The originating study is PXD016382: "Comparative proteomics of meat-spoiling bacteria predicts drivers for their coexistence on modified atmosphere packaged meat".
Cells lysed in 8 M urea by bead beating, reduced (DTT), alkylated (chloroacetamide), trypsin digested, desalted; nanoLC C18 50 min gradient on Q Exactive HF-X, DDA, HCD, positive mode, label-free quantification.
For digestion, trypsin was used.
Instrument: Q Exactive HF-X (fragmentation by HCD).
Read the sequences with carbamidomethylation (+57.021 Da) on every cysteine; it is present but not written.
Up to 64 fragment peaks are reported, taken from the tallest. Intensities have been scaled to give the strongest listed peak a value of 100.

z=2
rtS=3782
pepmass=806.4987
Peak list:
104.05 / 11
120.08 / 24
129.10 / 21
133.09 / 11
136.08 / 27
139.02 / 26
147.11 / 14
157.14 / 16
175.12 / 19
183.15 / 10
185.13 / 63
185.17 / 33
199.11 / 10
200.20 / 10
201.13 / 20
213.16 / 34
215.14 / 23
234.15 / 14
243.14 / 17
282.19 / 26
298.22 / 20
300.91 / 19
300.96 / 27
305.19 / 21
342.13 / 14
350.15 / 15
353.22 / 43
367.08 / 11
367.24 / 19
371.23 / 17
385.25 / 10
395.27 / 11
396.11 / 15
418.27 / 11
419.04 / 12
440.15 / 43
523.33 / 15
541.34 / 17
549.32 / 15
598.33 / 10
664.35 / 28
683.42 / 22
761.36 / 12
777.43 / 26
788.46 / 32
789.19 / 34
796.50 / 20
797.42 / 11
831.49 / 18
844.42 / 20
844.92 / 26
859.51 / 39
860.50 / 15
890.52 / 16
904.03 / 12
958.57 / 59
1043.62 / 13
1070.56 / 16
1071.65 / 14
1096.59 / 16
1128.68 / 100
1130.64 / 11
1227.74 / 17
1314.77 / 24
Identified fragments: y1 (147.11), y2 (234.15), y3 (305.19), y4 (418.27), y7 (788.46), y8 (859.51), y9 (958.57), y10 (1071.65), y11 (1128.68), y12 (1227.74), y13 (1314.77), b2 (185.13), b3 (298.22), b4 (385.25), b6 (541.34), y1-H2O (129.10), b4-H2O (367.24), b6-H2O (523.33), a2 (157.14), int. ALSV (371.23)
Plausible peptides:
- IALSVGIVAEQIIASK, 99%
PTMs: none; Mass error: +13.7 ppm; Intensity explained: 39%; Backbone bonds with an ion: 12 of 15; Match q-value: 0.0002; Protein match: Cysteine protease StiP family protein (RAK27_13165, A0AAW9JSV1); Residues the ladder does not order: I1-A2, E10-I12